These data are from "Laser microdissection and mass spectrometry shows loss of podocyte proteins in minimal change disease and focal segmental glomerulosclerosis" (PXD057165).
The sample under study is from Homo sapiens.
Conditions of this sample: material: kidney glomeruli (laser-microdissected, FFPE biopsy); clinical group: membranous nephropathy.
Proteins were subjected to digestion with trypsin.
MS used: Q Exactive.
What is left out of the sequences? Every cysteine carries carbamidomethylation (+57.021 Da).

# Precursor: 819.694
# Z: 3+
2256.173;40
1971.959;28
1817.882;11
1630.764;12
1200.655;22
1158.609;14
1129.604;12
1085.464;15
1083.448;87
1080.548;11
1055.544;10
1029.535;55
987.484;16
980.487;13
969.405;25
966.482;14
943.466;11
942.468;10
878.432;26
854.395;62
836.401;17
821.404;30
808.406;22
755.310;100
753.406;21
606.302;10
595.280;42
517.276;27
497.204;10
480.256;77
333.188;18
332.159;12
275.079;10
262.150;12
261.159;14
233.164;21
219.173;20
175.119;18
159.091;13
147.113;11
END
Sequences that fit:
  FTTM[Oxidation]PFLFCNVNDVCN[Deamidated]FASR | 95%
Theoretical neutral mass: 2456.0599 Da | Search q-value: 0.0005 | Source protein: Collagen alpha-3(IV) chain (COL4A3, Q01955)
Matched peaks: y1 (175.119), y2 (262.150), y3 (333.188), y4 (480.256), y5 (595.280), y6 (755.310), y8 (969.405), y9 (1083.448), b4 (497.204), b3-18 (332.159), b7-18 (836.401), FL-28 internal (233.164), FL internal (261.159), CN internal (275.079)